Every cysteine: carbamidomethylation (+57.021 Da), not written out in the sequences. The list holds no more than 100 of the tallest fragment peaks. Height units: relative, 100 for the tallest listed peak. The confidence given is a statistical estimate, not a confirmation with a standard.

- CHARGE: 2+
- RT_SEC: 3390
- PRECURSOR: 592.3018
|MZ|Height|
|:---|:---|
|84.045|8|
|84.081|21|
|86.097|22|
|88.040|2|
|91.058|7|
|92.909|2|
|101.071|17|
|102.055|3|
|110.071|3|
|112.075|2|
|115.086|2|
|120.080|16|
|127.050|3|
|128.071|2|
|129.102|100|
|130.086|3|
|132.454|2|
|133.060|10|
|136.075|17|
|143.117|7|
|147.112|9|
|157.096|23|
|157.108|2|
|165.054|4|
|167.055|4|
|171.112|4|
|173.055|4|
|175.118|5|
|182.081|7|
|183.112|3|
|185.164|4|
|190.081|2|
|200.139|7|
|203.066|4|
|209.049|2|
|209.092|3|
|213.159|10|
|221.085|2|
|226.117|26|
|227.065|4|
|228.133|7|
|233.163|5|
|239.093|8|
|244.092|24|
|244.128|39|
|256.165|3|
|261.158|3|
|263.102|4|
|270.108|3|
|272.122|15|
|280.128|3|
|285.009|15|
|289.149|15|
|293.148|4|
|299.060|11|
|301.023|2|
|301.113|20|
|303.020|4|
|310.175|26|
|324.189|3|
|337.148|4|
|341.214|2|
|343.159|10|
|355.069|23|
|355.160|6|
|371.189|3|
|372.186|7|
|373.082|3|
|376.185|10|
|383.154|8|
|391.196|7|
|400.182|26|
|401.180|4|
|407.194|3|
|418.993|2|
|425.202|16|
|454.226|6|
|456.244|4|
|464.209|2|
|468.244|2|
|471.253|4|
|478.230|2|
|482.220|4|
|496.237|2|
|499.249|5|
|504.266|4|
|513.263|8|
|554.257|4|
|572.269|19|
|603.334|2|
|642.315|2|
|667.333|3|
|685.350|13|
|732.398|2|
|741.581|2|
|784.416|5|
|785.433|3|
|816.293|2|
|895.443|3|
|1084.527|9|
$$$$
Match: VGDQVLFDKY - near certain, 99%
PTMs: none
Calculated monoisotopic mass: 1182.5921 Da
Precursor error: -2.6 ppm
Explained intensity: 67%
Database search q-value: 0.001
Protein: Co-chaperonin GroES (groS, A0A0K2GAU8)
Location: 64-73
Organism: Nitrospira moscoviensis
Neutral mass: 1182.589 Da
Specificity: one end was not made by the enzyme
Residues the ladder does not order: none
What each peak is:
m/z 84.045: imm(Q-NH3)
m/z 84.081: imm(K-NH3)
m/z 86.097: imm(L/I)
m/z 88.040: imm(D)
m/z 101.071: imm(Q)
m/z 120.080: imm(F)
m/z 129.102: a2
m/z 136.075: imm(Y)
m/z 157.096: b2
m/z 173.055: internal GD
m/z 182.081: y1
m/z 185.164: internal VL-CO
m/z 200.139: internal QV-CO
m/z 213.159: internal VL
m/z 228.133: internal QV
m/z 233.163: internal LF-CO
m/z 244.092: internal DQ
m/z 244.128: a3
m/z 261.158: internal LF
m/z 263.102: internal FD
m/z 272.122: b3
m/z 293.148: y2-NH3
m/z 301.113: internal GDQ
m/z 310.175: y2
m/z 341.214: internal QVL
m/z 343.159: internal DQV
m/z 372.186: a4
m/z 376.185: internal LFD
m/z 383.154: b4-NH3
m/z 391.196: internal FDK
m/z 400.182: b4
m/z 407.194: y3-H2O
m/z 425.202: y3
m/z 456.244: internal DQVL
m/z 471.253: a5
m/z 482.220: b5-NH3
m/z 499.249: b5
m/z 554.257: y4-H2O
m/z 572.269: y4
m/z 685.350: y5
m/z 784.416: y6
m/z 895.443: y7-NH3
m/z 1084.527: y9

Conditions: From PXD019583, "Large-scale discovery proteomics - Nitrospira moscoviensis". The specimen is from Nitrospira moscoviensis. Sample details: run type: fraction series; strain: M-1; genome: NZ_CP011801.1; material: cells; medium: NOB mineral salts medium with nitrite; setting: membrane bioreactor, steady state; extract: soluble protein fraction, high pH reversed-phase fractionated; fraction: high pH fraction 3. Protease for the digest: trypsin. Which instrument? Q Exactive.